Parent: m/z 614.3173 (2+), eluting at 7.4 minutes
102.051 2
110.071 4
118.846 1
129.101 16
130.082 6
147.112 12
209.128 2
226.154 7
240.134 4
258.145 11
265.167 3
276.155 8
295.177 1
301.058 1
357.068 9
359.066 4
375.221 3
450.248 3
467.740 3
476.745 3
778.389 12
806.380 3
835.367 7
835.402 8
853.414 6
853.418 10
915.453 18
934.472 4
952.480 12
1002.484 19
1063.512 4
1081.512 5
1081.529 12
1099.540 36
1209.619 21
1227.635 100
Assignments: immonium H 110.071; y1-H2O+ 129.101; y1+ 147.112; b2-NH3+ 209.128; b2+ 226.154; y2-H2O+ 258.145; y2+ 276.155; b3-H2O+ 295.177; y3+ 375.221; b4+ 450.248; b10-H2O++ 467.740; b10++ 476.745; y8+ 778.389; b9-H2O+ 835.402; b9+ 853.418; y9+ 915.453; b10-H2O+ 934.472; b10+ 952.480; y10+ 1002.484; b11-H2O+ 1063.512; b11+ 1081.529; y11+ 1099.540; p+ 1227.635
Likeliest peptide: KPSHSSGATVEK [0.99]
PTMs: none; Formula: C51H86N16O19; Matched intensity: 81%; Bonds covered: 7 of 11; From protein: Vitellogenin (EOD39_13742, A0A662YPA3); Residues: 971-982; Observed mass: 1226.620 Da; Termini: one end was not made by the enzyme; Residues whose order the peaks leave open: S5-T9

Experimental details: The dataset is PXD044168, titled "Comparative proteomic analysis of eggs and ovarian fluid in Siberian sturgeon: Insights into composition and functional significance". Sample: Acipenser baerii. Protease for the digest: trypsin. The mass spectrometer used for acquisition was Orbitrap Exploris 480.